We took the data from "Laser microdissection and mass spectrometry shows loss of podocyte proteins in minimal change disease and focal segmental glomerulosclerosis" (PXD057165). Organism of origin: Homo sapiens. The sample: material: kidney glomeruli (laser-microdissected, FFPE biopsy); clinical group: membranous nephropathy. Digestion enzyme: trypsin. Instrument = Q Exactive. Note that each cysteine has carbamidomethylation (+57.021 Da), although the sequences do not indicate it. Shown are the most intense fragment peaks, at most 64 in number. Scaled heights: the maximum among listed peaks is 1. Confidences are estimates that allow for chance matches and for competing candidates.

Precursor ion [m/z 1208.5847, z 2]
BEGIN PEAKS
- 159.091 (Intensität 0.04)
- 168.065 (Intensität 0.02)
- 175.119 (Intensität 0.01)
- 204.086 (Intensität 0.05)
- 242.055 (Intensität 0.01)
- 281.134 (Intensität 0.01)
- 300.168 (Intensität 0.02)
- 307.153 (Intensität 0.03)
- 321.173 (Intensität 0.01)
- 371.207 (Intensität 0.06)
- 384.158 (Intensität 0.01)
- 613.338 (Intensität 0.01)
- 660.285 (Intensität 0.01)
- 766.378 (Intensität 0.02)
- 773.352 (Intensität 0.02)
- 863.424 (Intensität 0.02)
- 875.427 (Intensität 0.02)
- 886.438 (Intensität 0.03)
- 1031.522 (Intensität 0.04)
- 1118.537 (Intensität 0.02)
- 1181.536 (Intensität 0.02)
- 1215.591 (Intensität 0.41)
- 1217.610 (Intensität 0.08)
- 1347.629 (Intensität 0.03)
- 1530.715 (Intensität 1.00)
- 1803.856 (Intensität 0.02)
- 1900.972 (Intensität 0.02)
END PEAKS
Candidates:
1) AIWIECLPSMPSPAGSQELSSR (confidence 0.90)
Mods: only the fixed ones
Chemical formula: C104H166N28O34S2
Precursor mass error: -0.6 ppm
Cleavages seen: 9 of 21
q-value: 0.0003
Protein match: Zinc finger protein 185 (ZNF185, O15231)
Species: Homo sapiens
Order not fixed by the main ion series: A1-W3, I4-E5, P8-M10, P13-A14, G15-S21
Ion assignments:
BEGIN PEAKS
- 159.091 (Intensität 0.04) (imm W)
- 168.065 (Intensität 0.02) (?)
- 175.119 (Intensität 0.01) (y1)
- 204.086 (Intensität 0.05) (?)
- 242.055 (Intensität 0.01) (?)
- 281.134 (Intensität 0.01) (?)
- 300.168 (Intensität 0.02) (internal IW)
- 307.153 (Intensität 0.03) (?)
- 321.173 (Intensität 0.01) (?)
- 371.207 (Intensität 0.06) (b3)
- 384.158 (Intensität 0.01) (?)
- 613.338 (Intensität 0.01) (b5)
- 660.285 (Intensität 0.01) (?)
- 766.378 (Intensität 0.02) (?)
- 773.352 (Intensität 0.02) (b6)
- 863.424 (Intensität 0.02) (y8)
- 875.427 (Intensität 0.02) (?)
- 886.438 (Intensität 0.03) (b7)
- 1031.522 (Intensität 0.04) (y10)
- 1118.537 (Intensität 0.02) (y11)
- 1181.536 (Intensität 0.02) (?)
- 1215.591 (Intensität 0.41) (y12)
- 1217.610 (Intensität 0.08) (?)
- 1347.629 (Intensität 0.03) (?)
- 1530.715 (Intensität 1.00) (y15)
- 1803.856 (Intensität 0.02) (y17)
- 1900.972 (Intensität 0.02) (?)
END PEAKS